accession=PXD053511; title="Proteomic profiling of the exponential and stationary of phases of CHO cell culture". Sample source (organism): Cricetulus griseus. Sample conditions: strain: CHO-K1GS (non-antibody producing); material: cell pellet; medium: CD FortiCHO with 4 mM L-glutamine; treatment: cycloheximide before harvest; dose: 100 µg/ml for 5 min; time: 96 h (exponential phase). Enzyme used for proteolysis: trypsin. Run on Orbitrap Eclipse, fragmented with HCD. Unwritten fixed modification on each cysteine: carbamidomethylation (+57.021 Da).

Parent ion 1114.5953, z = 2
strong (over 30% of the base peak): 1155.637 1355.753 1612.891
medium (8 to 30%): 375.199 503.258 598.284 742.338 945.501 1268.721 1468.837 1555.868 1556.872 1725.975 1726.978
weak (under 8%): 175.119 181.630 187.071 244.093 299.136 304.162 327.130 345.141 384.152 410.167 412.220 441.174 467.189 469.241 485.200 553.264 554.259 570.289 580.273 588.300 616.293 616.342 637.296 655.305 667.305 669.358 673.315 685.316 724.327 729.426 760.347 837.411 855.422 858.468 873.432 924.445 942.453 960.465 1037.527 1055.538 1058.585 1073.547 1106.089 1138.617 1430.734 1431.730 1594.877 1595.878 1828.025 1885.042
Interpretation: GEGTGTLGSISLPLSELLQAER
Assignment confidence: 99%
Modified residues: none; Formula: C95H162N26O35; Mass error: +2.9 ppm; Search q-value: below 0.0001; Residues whose order the peaks leave open: G1-E2, G5-T6
Identified fragments: y1 at 175.119; b2 at 187.071; b3 at 244.093; y2 at 304.162; b4-H2O at 327.130; b4 at 345.141; y3 at 375.199; b5-H2O at 384.152; b6-H2O at 485.200; y4 at 503.258; a7 at 588.300; b7-H2O at 598.284; b7 at 616.293; y5 at 616.342; b8-H2O at 655.305; b8 at 673.315; y6 at 729.426; b9-H2O at 742.338; b9 at 760.347; b10-H2O at 855.422; y7 at 858.468; b10 at 873.432; b11-H2O at 942.453; y8 at 945.501; b11 at 960.465; b12-H2O at 1055.538; y9 at 1058.585; b12 at 1073.547; prec-NH3++ at 1106.089; y10-NH3 at 1138.617; y10 at 1155.637; y11 at 1268.721; y12 at 1355.753; y13 at 1468.837; y14 at 1555.868; y14 M+1 at 1556.872; y15-H2O at 1594.877; y15-NH3 at 1595.878; y15 at 1612.891; y16 at 1725.975; y16 M+1 at 1726.978